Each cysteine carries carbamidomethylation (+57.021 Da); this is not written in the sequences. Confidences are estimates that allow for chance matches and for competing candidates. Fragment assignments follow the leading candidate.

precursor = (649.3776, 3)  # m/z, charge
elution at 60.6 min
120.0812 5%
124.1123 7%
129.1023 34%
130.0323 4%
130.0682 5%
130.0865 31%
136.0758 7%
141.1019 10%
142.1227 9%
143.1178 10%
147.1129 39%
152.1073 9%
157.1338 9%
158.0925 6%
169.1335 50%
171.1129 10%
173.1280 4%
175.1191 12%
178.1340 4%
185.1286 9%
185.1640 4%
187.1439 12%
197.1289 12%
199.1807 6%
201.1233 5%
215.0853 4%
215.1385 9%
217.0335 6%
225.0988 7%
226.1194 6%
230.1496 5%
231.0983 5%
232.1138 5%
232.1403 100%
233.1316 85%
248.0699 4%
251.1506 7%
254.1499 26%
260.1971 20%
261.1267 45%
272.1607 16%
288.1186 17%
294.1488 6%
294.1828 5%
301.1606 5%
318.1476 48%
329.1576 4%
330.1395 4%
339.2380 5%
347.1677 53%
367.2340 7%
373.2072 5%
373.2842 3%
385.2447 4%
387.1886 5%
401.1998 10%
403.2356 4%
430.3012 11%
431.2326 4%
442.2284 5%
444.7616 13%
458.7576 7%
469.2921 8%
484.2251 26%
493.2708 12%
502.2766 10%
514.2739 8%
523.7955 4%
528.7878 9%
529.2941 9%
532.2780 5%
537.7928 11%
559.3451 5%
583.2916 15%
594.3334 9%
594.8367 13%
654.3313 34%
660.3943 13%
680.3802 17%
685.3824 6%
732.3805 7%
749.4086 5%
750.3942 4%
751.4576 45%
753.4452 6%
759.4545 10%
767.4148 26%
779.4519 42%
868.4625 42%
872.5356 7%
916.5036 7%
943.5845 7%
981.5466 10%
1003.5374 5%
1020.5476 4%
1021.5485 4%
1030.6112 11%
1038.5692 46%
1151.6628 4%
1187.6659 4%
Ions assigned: y_1 = 147.1129, y_2 = 260.1971, y_3 = 373.2842, y_3^2 = 187.1439, y_4 = 430.3012, y_5 = 559.3451, y_6 = 660.3943, y_7 = 759.4545, y_8 = 872.5356, y_9 = 943.5845, y_10 = 1030.6112, b_2 = 185.1286, b_4 = 469.2921, b_6 = 680.3802, b_7 = 779.4519, b_8 = 916.5036, b_8^2 = 458.7576, b_9 = 1003.5374, b_9^2 = 502.2766, b_10^2 = 537.7928, b_11 = 1187.6659, b_11^2 = 594.3334, y_1-H2O = 129.1023, y_1-NH3 = 130.0865, b_9-H2O^2 = 493.2708, b_10-H2O^2 = 528.7878, b_13-H2O^2 = 685.3824, b_14-NH3^2 = 750.3942, a_2 = 157.1338, a_7 = 751.4576, internal-SAL-H2O = 254.1499, internal-SAL = 272.1607, internal-TEG = 288.1186, internal-ALVT = 385.2447, internal-VTEG = 387.1886, internal-TEGL = 401.1998, b_10-H2O^2 iso1 = 529.2941, b_11^2 iso1 = 594.8367
Call: IAQRPNVHSALVTEGLIK
Reliability: very strong, 99%
Alternatives: nothing close
Modifications: none | Chemical formula: C86H148N26O25 | Calculated mass: 1945.1109 Da | Matched intensity: 37% | Bonds covered: 14 of 17 | Precursor neutral mass: 1945.111 Da | Residues the ladder does not order: I1-A2, Q3-R4, P5-N6

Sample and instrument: Species listed for the study: Candida albicans and Proteus mirabilis HI4320. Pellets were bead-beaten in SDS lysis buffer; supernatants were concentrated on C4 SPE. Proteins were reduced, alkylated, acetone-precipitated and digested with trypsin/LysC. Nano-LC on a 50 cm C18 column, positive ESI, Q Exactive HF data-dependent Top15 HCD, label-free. Sample conditions: strain: HI4320; medium: KBM cell culture medium; treatment: none (unconditioned medium); time: 5 h. Enzyme used for proteolysis: trypsin. Spectra were acquired on Q Exactive HF.